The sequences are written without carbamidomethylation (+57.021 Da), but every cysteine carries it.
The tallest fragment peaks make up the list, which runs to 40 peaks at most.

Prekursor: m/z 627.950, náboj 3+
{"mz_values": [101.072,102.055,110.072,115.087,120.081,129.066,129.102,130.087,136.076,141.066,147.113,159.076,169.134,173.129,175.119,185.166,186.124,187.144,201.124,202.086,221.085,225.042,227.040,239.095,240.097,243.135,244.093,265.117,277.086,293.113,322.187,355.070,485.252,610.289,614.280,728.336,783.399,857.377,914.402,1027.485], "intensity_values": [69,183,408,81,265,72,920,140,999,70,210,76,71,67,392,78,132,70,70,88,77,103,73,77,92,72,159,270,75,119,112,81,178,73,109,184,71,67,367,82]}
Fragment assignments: 175.12 [y1] | 322.19 [y2] | 485.25 [y3] | 728.34 [y5] | 857.38 [y6] | 914.40 [y7] | 1027.49 [y8] | 293.11 [b2] | 265.12 [a2] | 186.12 [internal GK] | 244.09 [internal EN] | 277.09 [internal M[+15.9949]E] | 102.06 [E immonium] | 120.08 [F immonium] | 136.08 [Y immonium]
Peptide call: YEGKM[+15.9949]ETLGENEYFR, probability 0.99
Formula: C82H120N20O29S
Explained intensity: 52%
Bonds covered: 8 of 14
Source protein: E3 ubiquitin-protein ligase CBL (CBL, P22681)
Precursor neutral mass: 1880.828 Da
Order taken from the database: Y1-E2, G3-T7, N11-E12

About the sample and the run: The specimen is from Homo sapiens. The sample: material: primary fibroblasts; treatment: interleukin 1-beta; extract: cytoplasmic fraction; method: Q Exactive, data-dependent, label-free. Proteolysis was carried out with trypsin. Frag. method: HCD.